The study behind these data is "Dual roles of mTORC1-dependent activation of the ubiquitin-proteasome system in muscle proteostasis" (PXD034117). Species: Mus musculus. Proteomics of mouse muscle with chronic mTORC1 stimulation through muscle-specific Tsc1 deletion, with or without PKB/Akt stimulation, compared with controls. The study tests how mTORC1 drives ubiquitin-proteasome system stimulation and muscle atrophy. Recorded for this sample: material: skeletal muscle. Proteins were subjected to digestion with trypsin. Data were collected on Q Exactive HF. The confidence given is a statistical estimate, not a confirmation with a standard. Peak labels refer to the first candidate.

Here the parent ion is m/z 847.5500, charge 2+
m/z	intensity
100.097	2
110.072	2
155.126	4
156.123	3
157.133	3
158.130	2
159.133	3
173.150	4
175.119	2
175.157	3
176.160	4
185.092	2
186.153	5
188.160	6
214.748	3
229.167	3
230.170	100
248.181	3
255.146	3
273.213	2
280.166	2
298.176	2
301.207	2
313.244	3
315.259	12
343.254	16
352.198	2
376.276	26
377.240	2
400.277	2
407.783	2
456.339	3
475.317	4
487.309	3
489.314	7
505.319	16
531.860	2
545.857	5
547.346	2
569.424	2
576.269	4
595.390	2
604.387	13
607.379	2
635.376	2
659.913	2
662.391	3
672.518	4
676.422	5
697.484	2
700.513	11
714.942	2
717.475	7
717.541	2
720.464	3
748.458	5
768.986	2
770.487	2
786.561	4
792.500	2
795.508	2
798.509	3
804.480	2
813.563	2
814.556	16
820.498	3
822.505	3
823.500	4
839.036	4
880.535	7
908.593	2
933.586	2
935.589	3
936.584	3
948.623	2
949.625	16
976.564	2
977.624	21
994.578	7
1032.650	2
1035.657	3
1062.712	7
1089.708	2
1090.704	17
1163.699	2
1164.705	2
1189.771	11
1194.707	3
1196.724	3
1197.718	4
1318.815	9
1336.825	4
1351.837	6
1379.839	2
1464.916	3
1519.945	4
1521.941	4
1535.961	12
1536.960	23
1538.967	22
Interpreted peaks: 376.276 = y1 | 505.319 = y2 | 604.387 = y3 | 717.475 = y4 | 880.535 = y5 | 994.578 = y6 | 1351.837 = y7 | 676.422 = y7(2+) | 343.254 = b1 | 700.513 = b2 | 814.556 = b3 | 977.624 = b4 | 489.314 = b4(2+) | 1090.704 = b5 | 545.857 = b5(2+) | 1189.771 = b6 | 595.390 = b6(2+) | 1318.815 = b7 | 659.913 = b7(2+) | 487.309 = y2-H2O | 976.564 = y6-H2O | 315.259 = a1 | 672.518 = a2 | 786.561 = a3 | 949.625 = a4 | 1062.712 = a5 | 839.036 = parent-NH3(2+) | 635.376 = int. K[+229.1629]NY | 748.458 = int. K[+229.1629]NYI | 230.170 = intact tag
Best hit: [+229.1629]-IK[+229.1629]NYIVEK[+229.1629]
Posterior probability: 0.99
Elemental formula: C71[13C]12H139N14[15N]3O19
Calculated mass: 1693.0747 Da
Mass error: +6.4 ppm
Explained intensity: 60%
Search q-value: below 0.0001
Residues whose order the peaks leave open: none